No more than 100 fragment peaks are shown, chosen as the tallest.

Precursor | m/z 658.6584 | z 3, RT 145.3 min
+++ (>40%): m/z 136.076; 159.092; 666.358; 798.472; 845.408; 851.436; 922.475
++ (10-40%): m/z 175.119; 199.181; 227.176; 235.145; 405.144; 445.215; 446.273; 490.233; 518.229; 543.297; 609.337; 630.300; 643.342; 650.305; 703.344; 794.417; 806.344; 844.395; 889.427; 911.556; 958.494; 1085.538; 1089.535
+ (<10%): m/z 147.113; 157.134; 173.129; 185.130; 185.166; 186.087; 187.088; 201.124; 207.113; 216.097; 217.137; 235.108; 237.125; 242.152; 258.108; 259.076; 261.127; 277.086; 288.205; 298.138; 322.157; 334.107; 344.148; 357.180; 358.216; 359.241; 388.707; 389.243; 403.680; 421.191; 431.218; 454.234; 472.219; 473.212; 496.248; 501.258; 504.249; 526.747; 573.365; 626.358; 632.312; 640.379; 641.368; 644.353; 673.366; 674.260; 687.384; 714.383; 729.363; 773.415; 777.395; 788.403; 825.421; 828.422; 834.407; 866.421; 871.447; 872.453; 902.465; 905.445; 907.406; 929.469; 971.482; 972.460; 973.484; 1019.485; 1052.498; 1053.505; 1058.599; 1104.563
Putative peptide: M(+15.99)KDLQAWYAGQGYSLAR
Probability correct: 99%
Chemical formula: C88H132N24O26S | Monoisotopic mass: 1972.9465 Da | Bonds covered: 12 of 16 | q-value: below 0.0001 | Measured neutral mass: 1972.953 Da | Residues whose order the peaks leave open: M1-L4, L15-A16
Interpreted peaks:
- y1, 175.12
- y3, 359.24
- y4, 446.27
- y5, 609.34
- y6, 666.36
- y7, 794.42
- y8, 851.44
- y9, 922.48
- y10, 1085.54
- b4, 504.25
- b5, 632.31
- b6, 703.34
- b7, 889.43
- b7^2+, 445.22
- b8, 1052.50
- b8^2+, 526.75
- y7-NH3, 777.40
- y7-H2O^2+, 388.71
- y8-NH3, 834.41
- y9-NH3, 905.45
- b7-CH4SO, 825.42
- b8-NH3^2+, 518.23
- internal-LA-CO, 157.13
- internal-SL-CO, 173.13
- internal-LA, 185.13
- internal-GQ, 186.09
- internal-SL, 201.12
- internal-YA-CO, 207.11
- internal-YA, 235.11
- internal-LQ, 242.15
- internal-DLQ, 357.18
- internal-AWY, 421.19
- Y immonium, 136.08
- W immonium, 159.09
- b8 M+1, 1053.51
Probably mixed in: LLMLGDQEQIR, charge 2, m/z 658.36; its peaks: b2 227.18, y2 288.21, b3 358.22, y5 673.37, y7 845.41, y8 958.49, y9 1089.54

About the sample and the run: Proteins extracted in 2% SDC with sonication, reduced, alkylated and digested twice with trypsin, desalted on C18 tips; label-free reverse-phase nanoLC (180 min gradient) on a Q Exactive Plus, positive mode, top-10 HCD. Sample details: organism: Synechococcus; treatment: cyanophage infection. Protease for the digest: trypsin. Fragmented using HCD.